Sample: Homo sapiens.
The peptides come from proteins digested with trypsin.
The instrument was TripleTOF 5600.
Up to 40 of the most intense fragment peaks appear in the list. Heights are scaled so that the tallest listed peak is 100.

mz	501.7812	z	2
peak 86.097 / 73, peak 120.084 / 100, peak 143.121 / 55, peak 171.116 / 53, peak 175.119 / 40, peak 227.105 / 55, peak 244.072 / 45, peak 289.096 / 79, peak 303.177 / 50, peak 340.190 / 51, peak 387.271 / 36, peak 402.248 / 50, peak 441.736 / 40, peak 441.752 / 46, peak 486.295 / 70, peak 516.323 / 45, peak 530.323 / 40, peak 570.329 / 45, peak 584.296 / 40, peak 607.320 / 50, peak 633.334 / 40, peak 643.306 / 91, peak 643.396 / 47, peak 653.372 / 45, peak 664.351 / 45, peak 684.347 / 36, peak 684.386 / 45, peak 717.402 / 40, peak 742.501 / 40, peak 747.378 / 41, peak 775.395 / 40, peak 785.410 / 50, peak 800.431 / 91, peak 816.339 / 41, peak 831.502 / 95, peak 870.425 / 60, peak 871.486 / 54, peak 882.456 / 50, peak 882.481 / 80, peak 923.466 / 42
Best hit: (ac)-SRFPAVAGR [80%]
Precursor neutral mass: 1001.548 Da
Fragment assignments: y1 175.119 | y3 303.177 | y4 402.248 | y6 570.329 | y7 717.402